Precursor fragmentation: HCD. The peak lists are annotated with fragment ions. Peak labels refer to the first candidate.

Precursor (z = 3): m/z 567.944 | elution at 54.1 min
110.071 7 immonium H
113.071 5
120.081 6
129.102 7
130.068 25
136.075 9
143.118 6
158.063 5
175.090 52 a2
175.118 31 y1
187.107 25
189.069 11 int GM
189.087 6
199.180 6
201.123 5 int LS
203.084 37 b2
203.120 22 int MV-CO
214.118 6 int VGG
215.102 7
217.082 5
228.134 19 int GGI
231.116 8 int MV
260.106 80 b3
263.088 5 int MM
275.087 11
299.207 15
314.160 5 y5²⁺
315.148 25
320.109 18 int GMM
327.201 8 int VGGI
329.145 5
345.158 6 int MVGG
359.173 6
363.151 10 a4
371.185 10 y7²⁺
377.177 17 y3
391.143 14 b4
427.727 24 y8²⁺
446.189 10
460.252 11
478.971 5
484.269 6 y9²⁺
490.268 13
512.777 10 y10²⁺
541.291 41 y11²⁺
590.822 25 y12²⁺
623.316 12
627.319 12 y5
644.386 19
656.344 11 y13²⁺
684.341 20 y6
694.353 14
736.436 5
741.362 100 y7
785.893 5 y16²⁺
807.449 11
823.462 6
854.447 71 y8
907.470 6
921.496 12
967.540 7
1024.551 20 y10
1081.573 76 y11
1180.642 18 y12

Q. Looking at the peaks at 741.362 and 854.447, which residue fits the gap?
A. The two peaks differ by 113.085; this matches leucine or isoleucine (L/I), residue mass 113.084.

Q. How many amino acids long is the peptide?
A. The peptide has 17 residues.

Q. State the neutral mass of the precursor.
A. It comes to 1700.810 Da, via (m/z − 1.00728) × 3.

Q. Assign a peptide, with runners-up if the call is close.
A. MAGMMVGGILGGHLSDR (very high)

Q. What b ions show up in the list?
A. b2, b3 and b4.

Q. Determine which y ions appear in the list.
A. y1, y3, y5, y6, y7, y8, y9, y10, y11, y12, y13 and y16.